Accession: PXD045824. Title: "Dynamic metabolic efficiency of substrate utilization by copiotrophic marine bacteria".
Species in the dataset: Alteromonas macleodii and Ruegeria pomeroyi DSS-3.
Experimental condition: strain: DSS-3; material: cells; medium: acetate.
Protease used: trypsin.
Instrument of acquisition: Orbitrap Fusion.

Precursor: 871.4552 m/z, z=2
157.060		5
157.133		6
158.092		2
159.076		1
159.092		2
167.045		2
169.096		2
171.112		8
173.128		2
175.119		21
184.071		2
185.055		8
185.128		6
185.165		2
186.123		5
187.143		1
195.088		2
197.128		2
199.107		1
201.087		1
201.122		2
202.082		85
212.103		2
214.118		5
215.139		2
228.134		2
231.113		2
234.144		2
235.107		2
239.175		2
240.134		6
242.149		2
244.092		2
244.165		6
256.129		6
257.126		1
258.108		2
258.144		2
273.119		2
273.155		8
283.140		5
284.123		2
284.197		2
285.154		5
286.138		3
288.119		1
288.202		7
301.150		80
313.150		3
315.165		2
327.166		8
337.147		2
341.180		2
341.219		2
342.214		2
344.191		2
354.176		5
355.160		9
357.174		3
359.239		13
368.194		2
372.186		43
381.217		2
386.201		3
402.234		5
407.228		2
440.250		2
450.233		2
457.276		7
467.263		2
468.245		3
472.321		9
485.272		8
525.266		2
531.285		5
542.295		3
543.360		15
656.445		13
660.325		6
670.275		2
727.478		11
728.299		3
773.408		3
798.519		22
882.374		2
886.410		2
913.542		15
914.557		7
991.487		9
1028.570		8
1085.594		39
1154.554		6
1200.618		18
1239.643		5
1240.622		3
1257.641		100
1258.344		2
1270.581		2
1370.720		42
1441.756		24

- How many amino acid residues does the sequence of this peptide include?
  The peptide is 18 residues long.

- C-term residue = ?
  Arginine, R.

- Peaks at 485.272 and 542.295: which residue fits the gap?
  The observed gap, 57.023, agrees with the residue mass of glycine (G), 57.021.

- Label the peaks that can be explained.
  157.13 [int(AL-CO)], 158.09 [y1-NH3], 171.11 [int(VA)], 175.12 [y1], 184.07 [b2-H2O], 185.06 [b2-NH3], 185.13 [int(AL)], 186.12 [int(NV-CO)], 202.08 [b2], 214.12 [int(NV)], 242.15 [int(ALG)], 258.11 [int(DAA)], 273.16 [a3], 283.14 [b3-H2O], 284.12 [b3-NH3], 284.20 [int(VAL)], 285.15 [int(NVA)], 286.14 [int(LGD)], 288.20 [y2], 301.15 [b3], 341.22 [int(VALG)], 342.21 [y3-NH3], 344.19 [a4], 354.18 [b4-H2O], 355.16 [b4-NH3], 357.17 [int(ALGD)], 359.24 [y3], 372.19 [b4], 457.28 [y9^2+], 467.26 [b5-H2O], 468.25 [b5-NH3], 472.32 [y4], 485.27 [b5], 525.27 [b6-NH3], 542.30 [b6], 543.36 [y5], 656.45 [y6], 727.48 [y7], 798.52 [y8], 913.54 [y9], 1028.57 [y10], 1085.59 [y11], 1200.62 [y12], 1240.62 [y13-NH3], 1257.64 [y13], 1270.58 [b14], 1370.72 [y14], 1441.76 [y15]

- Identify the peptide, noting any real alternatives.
  SNVALGDGDDAALALAIR
Probability: 0.99

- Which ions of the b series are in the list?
  b2, b3, b4, b5, b6 and b14.

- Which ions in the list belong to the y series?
  y1, y2, y3, y4, y5, y6, y7, y8, y9, y10, y11, y12, y13, y14 and y15.